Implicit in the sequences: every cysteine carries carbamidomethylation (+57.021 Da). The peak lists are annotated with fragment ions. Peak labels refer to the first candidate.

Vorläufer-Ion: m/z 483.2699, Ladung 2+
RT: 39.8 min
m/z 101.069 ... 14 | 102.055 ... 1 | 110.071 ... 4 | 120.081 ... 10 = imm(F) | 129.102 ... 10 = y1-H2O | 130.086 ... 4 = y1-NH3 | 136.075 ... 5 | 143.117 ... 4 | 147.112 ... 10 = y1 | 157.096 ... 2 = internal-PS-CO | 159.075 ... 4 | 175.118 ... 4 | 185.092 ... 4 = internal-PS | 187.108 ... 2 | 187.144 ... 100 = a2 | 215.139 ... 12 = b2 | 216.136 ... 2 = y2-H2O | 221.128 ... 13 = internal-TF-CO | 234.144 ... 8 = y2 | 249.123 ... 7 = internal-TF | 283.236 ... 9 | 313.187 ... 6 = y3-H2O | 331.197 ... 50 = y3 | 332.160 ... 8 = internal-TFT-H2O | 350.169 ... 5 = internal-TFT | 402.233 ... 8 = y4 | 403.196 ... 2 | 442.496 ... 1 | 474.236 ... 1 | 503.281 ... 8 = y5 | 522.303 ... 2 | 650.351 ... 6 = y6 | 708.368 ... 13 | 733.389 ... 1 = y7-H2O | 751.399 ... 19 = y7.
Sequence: TLTFTAPSK (tentative) / TITFTAPSK (tentative)
These differ only by I and L, which have the same mass.

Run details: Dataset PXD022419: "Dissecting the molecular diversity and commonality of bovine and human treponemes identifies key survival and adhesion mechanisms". The sample: material: cell pellet. Protease: trypsin. MS/MS acquired on Q Exactive.